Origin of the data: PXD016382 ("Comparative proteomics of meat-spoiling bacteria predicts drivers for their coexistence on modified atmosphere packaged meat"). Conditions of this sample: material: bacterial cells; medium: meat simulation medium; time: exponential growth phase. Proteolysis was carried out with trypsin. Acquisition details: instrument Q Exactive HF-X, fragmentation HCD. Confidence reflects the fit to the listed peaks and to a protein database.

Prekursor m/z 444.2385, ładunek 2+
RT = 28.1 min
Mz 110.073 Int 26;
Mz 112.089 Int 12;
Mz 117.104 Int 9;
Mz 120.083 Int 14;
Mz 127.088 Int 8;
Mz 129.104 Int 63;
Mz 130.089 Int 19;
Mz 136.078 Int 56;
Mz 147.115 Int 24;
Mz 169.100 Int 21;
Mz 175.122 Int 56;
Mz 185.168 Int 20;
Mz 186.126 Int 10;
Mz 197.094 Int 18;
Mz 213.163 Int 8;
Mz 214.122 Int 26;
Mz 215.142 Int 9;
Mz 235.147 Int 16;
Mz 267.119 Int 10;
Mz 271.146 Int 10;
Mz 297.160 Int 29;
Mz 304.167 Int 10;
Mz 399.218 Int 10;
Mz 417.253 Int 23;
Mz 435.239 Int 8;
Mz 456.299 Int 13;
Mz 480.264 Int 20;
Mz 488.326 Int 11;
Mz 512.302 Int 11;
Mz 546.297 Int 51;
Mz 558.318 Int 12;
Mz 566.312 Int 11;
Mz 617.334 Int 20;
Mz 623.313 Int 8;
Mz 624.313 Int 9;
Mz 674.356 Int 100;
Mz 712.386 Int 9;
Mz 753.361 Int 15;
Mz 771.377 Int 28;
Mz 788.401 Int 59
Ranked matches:
1) VNGAELER (firm, 99%)
Modifications: none; Molecular formula: C36H62N12O14; Matched intensity: 48%; Bond coverage: 7 of 7; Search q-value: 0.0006
Explained peaks: 175.122 y1; 304.167 y2; 417.253 y3; 546.297 y4; 617.334 y5; 674.356 y6; 788.401 y7; 214.122 b2; 271.146 b3; 771.377 y7-NH3; 197.094 b2-NH3; 186.126 a2; 435.239 parent-H2O++; 112.089 Imm-R-NH3